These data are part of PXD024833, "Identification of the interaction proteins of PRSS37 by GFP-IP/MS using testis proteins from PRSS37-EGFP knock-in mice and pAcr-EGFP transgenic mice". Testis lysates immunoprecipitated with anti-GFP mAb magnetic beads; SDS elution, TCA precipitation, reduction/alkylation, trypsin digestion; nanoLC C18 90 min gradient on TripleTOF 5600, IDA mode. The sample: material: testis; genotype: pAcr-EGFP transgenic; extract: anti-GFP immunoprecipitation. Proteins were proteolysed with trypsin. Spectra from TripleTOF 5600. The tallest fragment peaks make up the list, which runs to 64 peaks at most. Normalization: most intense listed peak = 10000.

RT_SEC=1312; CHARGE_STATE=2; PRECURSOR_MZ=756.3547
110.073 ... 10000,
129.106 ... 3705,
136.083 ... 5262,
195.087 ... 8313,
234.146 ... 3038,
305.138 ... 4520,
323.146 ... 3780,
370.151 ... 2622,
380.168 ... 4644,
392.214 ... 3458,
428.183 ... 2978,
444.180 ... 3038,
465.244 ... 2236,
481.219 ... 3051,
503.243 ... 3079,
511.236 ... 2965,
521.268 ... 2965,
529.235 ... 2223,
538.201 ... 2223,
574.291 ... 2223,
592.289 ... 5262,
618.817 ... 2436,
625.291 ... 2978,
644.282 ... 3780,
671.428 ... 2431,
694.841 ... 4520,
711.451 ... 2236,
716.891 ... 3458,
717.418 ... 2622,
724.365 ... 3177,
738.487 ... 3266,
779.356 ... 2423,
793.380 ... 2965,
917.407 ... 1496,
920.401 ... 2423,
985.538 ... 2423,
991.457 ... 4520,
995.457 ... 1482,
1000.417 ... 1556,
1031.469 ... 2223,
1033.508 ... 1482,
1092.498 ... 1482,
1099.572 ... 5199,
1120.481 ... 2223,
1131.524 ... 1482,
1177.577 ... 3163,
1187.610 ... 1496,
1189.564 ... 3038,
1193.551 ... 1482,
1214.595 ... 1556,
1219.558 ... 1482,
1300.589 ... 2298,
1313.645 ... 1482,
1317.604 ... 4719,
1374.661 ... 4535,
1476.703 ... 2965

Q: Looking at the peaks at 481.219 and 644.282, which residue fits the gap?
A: The spacing of 163.063 matches tyrosine (Y), whose residue mass is 163.063.

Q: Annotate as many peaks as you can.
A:
y2: 234.146
y4: 392.214
y6: 592.289
y11: 1189.564
y13: 1374.661
b2: 195.087
b3: 323.146
b4: 380.168
b5: 481.219
b6: 644.282
b9: 991.457
y5-H2O: 503.243
y6-H2O: 574.291
y12-NH3: 1300.589
b3-H2O: 305.138
immonium H: 110.073

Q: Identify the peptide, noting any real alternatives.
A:
  HGQGTYLYAETGSK (confident, 99%)